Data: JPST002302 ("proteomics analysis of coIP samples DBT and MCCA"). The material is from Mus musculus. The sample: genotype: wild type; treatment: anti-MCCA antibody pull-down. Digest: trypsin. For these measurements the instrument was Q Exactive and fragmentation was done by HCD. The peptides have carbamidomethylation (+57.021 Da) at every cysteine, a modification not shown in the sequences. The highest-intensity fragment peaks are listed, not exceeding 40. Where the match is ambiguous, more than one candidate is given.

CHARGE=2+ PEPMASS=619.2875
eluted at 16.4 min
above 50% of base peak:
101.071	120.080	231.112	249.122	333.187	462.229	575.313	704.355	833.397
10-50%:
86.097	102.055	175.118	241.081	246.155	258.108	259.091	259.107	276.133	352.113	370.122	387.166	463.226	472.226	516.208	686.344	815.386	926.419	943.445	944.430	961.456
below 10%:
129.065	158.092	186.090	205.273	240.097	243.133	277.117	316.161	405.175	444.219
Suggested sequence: EFQEQ[Deamidated]LESAR (confidence 0.99)
Formula: C52H80N14O21
Calculated monoisotopic mass: 1236.5622 Da
Cleavages seen: 8 of 9
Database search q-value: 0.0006
From protein: Methylcrotonoyl-CoA carboxylase subunit alpha, mitochondrial (Mccc1, Q99MR8)
Neutral mass: 1236.560 Da
Peaks accounted for:
m/z 86.10: immonium L/I
m/z 101.07: immonium Q
m/z 102.06: a_1
m/z 120.08: immonium F
m/z 158.09: y_1-NH3
m/z 175.12: y_1
m/z 240.10: internal QE-H2O
m/z 241.08: internal EQ[Deamidated]-H2O
m/z 243.13: internal Q[Deamidated]L
m/z 246.16: y_2
m/z 249.12: a_2
m/z 258.11: internal QE
m/z 259.09: internal EQ[Deamidated]
m/z 259.11: b_2-H2O
m/z 276.13: internal FQ
m/z 277.12: b_2
m/z 316.16: y_3-NH3
m/z 333.19: y_3
m/z 387.17: b_3-H2O
m/z 405.18: b_3
m/z 444.22: y_4-H2O
m/z 462.23: y_4
m/z 472.23: y_8-H2O++
m/z 516.21: b_4-H2O
m/z 575.31: y_5
m/z 686.34: y_6-H2O
m/z 704.36: y_6
m/z 815.39: y_7-H2O
m/z 833.40: y_7
m/z 943.45: y_8-H2O
m/z 944.43: y_8-NH3
m/z 961.46: y_8